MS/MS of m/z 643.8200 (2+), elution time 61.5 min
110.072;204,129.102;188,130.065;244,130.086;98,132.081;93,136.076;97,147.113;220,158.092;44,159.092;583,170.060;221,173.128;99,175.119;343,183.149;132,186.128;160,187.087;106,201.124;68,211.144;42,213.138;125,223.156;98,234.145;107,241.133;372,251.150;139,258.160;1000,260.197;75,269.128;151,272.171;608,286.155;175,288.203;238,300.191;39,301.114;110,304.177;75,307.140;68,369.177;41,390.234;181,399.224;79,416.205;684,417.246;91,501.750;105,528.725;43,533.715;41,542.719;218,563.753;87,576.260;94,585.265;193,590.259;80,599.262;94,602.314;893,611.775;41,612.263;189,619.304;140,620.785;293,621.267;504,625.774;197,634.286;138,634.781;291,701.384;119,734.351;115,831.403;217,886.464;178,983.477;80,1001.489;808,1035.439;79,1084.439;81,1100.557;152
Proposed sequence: WVN(deam)GQVPDGVSK 0.99
Modifications: deamidation on N3
Protein match: Apolipoprotein B-100 (APOB, P04114)
Location: 721-732
Measured neutral mass: 1285.625 Da
Identified fragments: 129.102 (y1-H2O), 130.086 (y1-NH3), 147.113 (y1), 159.092 (imm W), 234.145 (y2), 258.160 (a2), 286.155 (b2), 301.114 (internal N(deam)GQ), 369.177 (internal VPDG), 390.234 (y4), 602.314 (y6), 701.384 (y7), 886.464 (y9), 983.477 (y10-H2O), 1001.489 (y10), 1100.557 (y11)

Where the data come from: This sample is of Homo sapiens origin. Conditions of this sample: extract: depleted plasma, basic reversed-phase peptide fraction; fraction: 5. MS2 fragmentation method: HCD.